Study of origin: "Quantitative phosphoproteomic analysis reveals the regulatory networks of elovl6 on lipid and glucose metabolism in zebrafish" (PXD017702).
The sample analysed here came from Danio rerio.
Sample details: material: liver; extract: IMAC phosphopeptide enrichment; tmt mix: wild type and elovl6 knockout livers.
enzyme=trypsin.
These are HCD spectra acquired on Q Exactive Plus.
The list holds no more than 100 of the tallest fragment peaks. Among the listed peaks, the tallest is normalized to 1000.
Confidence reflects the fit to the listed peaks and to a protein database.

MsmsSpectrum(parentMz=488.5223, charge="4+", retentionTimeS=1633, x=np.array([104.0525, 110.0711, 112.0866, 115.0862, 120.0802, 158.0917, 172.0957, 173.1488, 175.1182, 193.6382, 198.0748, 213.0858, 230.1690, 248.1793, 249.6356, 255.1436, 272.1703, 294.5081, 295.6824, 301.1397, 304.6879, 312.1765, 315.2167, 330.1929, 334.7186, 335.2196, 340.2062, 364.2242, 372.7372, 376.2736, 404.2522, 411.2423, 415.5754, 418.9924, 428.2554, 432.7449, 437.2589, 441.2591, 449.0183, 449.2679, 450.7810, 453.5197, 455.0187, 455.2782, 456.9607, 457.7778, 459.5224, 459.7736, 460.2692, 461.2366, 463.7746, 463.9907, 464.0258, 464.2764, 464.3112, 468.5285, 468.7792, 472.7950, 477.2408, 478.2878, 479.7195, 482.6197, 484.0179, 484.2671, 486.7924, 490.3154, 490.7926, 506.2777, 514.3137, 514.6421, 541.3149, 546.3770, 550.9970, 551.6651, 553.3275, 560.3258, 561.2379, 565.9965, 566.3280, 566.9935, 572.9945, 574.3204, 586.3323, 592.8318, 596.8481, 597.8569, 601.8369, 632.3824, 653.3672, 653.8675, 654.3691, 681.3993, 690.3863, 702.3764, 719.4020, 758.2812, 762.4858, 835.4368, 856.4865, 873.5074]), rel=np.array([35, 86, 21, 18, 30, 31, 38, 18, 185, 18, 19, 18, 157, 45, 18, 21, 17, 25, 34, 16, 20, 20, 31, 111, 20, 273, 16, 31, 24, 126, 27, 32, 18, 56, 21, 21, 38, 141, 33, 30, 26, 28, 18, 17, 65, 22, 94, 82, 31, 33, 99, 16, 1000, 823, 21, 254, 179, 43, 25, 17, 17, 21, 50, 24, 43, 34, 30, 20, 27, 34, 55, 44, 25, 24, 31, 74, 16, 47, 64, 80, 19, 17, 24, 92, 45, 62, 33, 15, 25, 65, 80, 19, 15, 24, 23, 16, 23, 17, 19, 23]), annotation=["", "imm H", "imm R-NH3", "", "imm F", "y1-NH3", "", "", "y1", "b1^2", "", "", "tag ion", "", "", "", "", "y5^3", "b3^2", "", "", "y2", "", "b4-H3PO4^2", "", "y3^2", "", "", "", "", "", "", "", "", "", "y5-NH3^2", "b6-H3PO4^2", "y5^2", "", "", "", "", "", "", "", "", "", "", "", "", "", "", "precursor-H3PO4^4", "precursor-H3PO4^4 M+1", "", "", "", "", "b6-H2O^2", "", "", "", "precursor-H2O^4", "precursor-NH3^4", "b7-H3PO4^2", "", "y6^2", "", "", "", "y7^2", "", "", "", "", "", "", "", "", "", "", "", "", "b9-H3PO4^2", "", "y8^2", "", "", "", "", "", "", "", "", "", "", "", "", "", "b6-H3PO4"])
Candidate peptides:
1. (+229.16)-RFGS(+79.97)LTVPDK(+229.16)HR: 0.99
Mods: a TMT 6/10/11-plex tag on the N-terminus, phosphorylation on S4 and a TMT 6/10/11-plex tag on K10
Error: -0.3 ppm
Cleavages seen: 9 of 11
Order not shown by the fragments: F2-G3, P8-D9